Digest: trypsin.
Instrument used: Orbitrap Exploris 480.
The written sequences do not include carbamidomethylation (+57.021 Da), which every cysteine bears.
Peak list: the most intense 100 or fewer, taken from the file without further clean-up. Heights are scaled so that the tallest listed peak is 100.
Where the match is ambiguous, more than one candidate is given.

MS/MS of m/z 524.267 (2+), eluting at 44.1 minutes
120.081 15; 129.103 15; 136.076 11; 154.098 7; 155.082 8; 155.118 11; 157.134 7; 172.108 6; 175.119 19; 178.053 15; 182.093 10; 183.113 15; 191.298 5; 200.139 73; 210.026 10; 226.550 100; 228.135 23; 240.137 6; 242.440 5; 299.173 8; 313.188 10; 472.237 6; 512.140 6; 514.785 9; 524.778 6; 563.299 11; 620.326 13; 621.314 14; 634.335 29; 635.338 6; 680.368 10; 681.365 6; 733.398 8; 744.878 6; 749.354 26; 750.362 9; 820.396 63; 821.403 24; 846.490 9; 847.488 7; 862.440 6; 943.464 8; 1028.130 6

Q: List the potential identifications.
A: NLADAMSVAR (secure, 99%)

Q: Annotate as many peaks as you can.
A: 175.119 [y1], 563.299 [y5], 634.335 [y6], 749.354 [y7], 820.396 [y8], 228.135 [b2], 299.173 [b3], 200.139 [a2], 635.338 [y6+i], 750.362 [y7+i], 821.403 [y8+i]

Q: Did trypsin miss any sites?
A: None were missed.